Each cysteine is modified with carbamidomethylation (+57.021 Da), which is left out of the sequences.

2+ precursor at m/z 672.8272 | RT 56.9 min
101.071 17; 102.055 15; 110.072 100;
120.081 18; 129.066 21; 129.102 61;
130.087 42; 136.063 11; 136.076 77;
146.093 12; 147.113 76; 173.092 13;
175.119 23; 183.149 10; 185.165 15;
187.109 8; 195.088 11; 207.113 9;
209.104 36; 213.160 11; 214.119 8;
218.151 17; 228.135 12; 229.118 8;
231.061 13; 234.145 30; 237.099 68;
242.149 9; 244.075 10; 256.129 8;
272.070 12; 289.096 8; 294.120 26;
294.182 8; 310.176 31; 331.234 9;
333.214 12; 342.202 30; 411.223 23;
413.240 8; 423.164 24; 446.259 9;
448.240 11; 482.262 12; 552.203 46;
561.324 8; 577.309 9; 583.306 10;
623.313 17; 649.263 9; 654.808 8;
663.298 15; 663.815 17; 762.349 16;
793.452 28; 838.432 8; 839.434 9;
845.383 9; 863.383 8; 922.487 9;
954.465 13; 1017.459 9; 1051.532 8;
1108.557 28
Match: (ac)-GHGEEPLTATYK
Assignment confidence: almost certain, 99%
Molecular formula: C59H89N15O21; Calculated monoisotopic mass: 1343.6357 Da; Error: +3.0 ppm; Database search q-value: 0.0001; Source protein: Complex I-B14.7 (nduf-11, Q17512); Protein's organism: Caenorhabditis elegans; Order not fixed by the main ion series: none
Assignments:
101.071 17 <?>; 102.055 15 <immonium E>; 110.072 100 <immonium H>;
120.081 18 <?>; 129.066 21 <?>; 129.102 61 <y1-H2O+>;
130.087 42 <y1-NH3+>; 136.063 11 <?>; 136.076 77 <immonium Y>;
146.093 12 <?>; 147.113 76 <y1+>; 173.092 13 <int. TA>;
175.119 23 <?>; 183.149 10 <?>; 185.165 15 <?>;
187.109 8 <?>; 195.088 11 <int. HG>; 207.113 9 <?>;
209.104 36 <a2+>; 213.160 11 <?>; 214.119 8 <?>;
218.151 17 <?>; 228.135 12 <?>; 229.118 8 <?>;
231.061 13 <?>; 234.145 30 <?>; 237.099 68 <b2+>;
242.149 9 <?>; 244.075 10 <?>; 256.129 8 <?>;
272.070 12 <?>; 289.096 8 <?>; 294.120 26 <b3+>;
294.182 8 <?>; 310.176 31 <y2+>; 331.234 9 <?>;
333.214 12 <?>; 342.202 30 <?>; 411.223 23 <y3+>;
413.240 8 <?>; 423.164 24 <b4+>; 446.259 9 <?>;
448.240 11 <?>; 482.262 12 <y4+>; 552.203 46 <b5+>;
561.324 8 <?>; 577.309 9 <?>; 583.306 10 <y5+>;
623.313 17 <y11++>; 649.263 9 <b6+>; 654.808 8 <?>;
663.298 15 <?>; 663.815 17 <precursor-H2O++>; 762.349 16 <b7+>;
793.452 28 <y7+>; 838.432 8 <?>; 839.434 9 <?>;
845.383 9 <b8-H2O+>; 863.383 8 <b8+>; 922.487 9 <y8+>;
954.465 13 <?>; 1017.459 9 <b10-H2O+>; 1051.532 8 <y9+>;
1108.557 28 <y10+>

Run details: The study covers Caenorhabditis elegans and Homo sapiens. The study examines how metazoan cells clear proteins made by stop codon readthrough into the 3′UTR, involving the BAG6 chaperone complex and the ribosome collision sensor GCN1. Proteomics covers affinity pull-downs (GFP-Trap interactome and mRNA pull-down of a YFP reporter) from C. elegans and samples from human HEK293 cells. Proteins were cut into peptides with trypsin. MS instrument: Q Exactive HF | fragmentation: HCD.